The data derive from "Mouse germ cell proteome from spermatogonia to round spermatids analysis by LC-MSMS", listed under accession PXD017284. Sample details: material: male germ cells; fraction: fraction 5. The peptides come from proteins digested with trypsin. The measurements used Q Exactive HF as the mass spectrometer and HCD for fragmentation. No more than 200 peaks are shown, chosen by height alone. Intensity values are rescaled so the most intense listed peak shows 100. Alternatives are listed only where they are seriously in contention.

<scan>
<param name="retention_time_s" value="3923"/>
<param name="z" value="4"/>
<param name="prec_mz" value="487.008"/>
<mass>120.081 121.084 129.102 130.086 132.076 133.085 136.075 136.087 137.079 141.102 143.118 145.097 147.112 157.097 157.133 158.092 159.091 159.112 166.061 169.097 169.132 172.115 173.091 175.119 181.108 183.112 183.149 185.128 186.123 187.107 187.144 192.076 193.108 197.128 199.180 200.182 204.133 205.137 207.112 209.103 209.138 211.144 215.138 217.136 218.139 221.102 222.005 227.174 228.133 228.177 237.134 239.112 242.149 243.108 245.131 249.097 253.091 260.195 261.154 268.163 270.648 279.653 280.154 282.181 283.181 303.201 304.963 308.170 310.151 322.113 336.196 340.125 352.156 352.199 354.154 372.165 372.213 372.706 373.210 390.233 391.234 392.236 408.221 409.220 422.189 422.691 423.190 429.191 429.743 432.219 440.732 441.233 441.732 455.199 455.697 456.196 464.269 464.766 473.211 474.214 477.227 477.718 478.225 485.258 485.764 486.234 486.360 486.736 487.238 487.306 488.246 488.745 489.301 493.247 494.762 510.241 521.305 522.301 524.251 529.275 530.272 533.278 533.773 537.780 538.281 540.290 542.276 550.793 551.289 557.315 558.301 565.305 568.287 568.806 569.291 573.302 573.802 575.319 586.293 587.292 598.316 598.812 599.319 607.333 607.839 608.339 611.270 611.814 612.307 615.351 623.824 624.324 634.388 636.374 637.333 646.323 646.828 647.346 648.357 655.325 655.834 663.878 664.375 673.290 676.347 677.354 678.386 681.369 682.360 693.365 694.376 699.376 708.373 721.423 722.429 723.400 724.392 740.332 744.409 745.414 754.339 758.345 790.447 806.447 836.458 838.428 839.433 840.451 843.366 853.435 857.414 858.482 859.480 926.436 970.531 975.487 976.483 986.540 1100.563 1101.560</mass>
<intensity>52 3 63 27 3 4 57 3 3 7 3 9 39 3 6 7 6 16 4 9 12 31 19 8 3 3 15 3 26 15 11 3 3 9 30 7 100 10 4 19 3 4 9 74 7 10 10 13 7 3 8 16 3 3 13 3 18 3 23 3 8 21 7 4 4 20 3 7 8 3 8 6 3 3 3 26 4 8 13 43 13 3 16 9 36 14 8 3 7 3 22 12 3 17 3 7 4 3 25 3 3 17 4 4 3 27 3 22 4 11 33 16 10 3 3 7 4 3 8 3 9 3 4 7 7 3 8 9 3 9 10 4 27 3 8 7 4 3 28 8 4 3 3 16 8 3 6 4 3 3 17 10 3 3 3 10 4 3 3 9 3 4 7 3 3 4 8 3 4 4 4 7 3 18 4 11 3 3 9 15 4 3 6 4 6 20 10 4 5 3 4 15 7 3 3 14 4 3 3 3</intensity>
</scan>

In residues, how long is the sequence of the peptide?
It contains 18 residues.

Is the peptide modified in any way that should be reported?
No modification to report.

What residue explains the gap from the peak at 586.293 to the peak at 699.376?
The spacing comes out at 113.083. That corresponds to leucine or isoleucine (L/I), residue mass 113.084.

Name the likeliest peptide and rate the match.
YAHTLITAVHDSFVSVGK
Posterior probability: 99%

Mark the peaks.
147.112 = y1 | 204.133 = y2 | 303.201 = y3 | 390.233 = y4 | 489.301 = y5 | 636.374 = y6 | 723.400 = y7 | 838.428 = y8 | 975.487 = y9 | 537.780 = y10++ | 573.302 = y11++ | 623.824 = y12++ | 372.165 = b3 | 473.211 = b4 | 586.293 = b5 | 699.376 = b6 | 970.531 = b9 | 611.814 = b11++ | 655.325 = b12++ | 129.102 = y1-H2O | 130.086 = y1-NH3 | 186.123 = y2-H2O | 187.107 = y2-NH3 | 373.210 = y4-NH3 | 354.154 = b3-H2O | 455.199 = b4-H2O | 568.287 = b5-H2O | 681.369 = b6-H2O | 646.323 = b12-H2O++ | 207.112 = a2 | 558.301 = a5 | 145.097 = int TA-CO | 157.097 = int VG | 173.091 = int TA | 181.108 = int AH-CO | 187.144 = int TL-CO | 197.128 = int TL-H2O | 199.180 = int LI-CO | 209.103 = int AH | 209.138 = int VH-CO | 215.138 = int TL | 221.102 = int HT-H2O | 227.174 = int LI | 237.134 = int VH | 239.112 = int HT | 253.091 = int HD | 308.170 = int AVH | 310.151 = int AHT | 322.113 = int HDS-H2O | 340.125 = int HDS | 352.199 = int HTL | 409.220 = int TAVH | 120.081 = immonium F | 136.075 = immonium Y | 121.084 = immonium F iso1 | 137.079 = immonium Y iso1 | 200.182 = int LI-CO iso1 | 205.137 = y2 iso1 | 228.177 = int LI iso1 | 391.234 = y4 iso1 | 392.236 = y4 iso2 | 474.214 = b4 iso1 | 538.281 = y10++ iso1 | 569.291 = b5-H2O iso1 | 573.802 = y11++ iso1 | 587.292 = b5 iso1 | 624.324 = y12++ iso1 | 646.828 = b12-H2O++ iso1 | 839.433 = y8 iso1 | 976.483 = y9 iso1

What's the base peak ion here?
Identity of m/z 204.133: y2 - the last 2 residues (GK), charge 1+.

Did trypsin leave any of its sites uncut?
Missed cleavages: none.

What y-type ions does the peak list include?
y1, y2, y3, y4, y5, y6, y7, y8, y9, y10, y11 and y12.